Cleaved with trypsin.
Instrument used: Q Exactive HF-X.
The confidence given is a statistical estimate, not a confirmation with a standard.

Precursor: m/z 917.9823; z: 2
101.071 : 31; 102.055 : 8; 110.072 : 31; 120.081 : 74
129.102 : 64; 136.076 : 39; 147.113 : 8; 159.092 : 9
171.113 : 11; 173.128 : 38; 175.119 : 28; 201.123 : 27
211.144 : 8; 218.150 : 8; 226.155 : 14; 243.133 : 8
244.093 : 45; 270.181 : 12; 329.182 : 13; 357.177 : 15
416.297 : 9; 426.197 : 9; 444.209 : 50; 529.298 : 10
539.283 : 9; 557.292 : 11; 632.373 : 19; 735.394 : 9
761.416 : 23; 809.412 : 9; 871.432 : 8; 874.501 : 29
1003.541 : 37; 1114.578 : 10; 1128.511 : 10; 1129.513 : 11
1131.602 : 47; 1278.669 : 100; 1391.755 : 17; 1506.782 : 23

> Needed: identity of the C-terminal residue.
The residue is arginine (R).

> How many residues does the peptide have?
Peptide length = 15 residues.

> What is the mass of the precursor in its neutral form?
1833.950 Da, which is the difference m/z − 1.00728 multiplied by 2.

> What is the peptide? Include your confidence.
{"SLQDIFQEIESELKR": 0.99}

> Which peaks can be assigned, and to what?
* 101.071 = imm. Q
* 102.055 = imm. E
* 120.081 = imm. F
* 173.128 = a2
* 175.119 = y1
* 201.123 = b2
* 243.133 = internal-EI
* 244.093 = internal-QD
* 329.182 = b3
* 357.177 = internal-LQD
* 416.297 = y3
* 426.197 = b4-H2O
* 444.209 = b4
* 529.298 = a5
* 539.283 = b5-H2O
* 557.292 = b5
* 632.373 = y5
* 761.416 = y6
* 809.412 = y13-NH3 2+
* 874.501 = y7
* 1003.541 = y8
* 1114.578 = y9-NH3
* 1131.602 = y9
* 1278.669 = y10
* 1391.755 = y11
* 1506.782 = y12

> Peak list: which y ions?
y1, y3, y5, y6, y7, y8, y9, y10, y11 and y12.

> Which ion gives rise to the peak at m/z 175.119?
m/z 175.119 represents y1, namely the last residue (R), charge 1+.